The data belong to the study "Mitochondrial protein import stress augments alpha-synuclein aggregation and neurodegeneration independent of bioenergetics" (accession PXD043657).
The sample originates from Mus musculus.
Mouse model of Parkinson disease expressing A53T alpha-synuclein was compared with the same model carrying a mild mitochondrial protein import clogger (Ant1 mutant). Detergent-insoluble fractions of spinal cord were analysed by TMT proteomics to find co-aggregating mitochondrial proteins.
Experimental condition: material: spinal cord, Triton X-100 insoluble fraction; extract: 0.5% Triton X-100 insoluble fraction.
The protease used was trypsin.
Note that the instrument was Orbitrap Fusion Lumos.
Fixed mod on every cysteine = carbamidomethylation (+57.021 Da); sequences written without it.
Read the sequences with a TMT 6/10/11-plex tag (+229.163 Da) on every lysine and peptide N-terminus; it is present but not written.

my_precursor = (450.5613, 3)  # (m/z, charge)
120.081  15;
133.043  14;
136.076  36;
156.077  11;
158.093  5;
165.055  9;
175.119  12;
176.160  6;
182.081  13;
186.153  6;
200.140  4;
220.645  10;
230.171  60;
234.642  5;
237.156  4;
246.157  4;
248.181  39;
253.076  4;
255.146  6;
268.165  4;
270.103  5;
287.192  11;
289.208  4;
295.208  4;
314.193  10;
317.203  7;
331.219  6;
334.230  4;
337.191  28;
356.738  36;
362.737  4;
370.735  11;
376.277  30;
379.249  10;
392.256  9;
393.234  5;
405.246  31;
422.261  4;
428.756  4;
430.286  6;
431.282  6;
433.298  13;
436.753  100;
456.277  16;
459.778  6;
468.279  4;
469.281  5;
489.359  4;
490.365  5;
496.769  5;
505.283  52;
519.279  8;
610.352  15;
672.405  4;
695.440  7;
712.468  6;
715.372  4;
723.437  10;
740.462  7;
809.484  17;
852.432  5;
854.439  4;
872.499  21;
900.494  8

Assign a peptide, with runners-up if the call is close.
SRPGLCHMY
Estimated confidence: 99%

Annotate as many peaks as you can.
133.043 [Imm-C(cam)], 136.076 [Imm-Y], 182.081 [y1+], 230.171 [tag ion], 237.156 [b2++], 289.208 [a1+], 314.193 [b4++], 317.203 [b1+], 370.735 [b5++], 456.277 [b2-NH3+], 519.279 [b7++], 610.352 [b4-NH3+], 712.468 [a5+], 723.437 [b5-NH3+], 740.462 [b5+], 872.499 [a6+], 900.494 [b6+]

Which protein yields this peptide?
Isoform 4 of Myelin basic protein (Mbp, P04370-4), residues 74 to 82.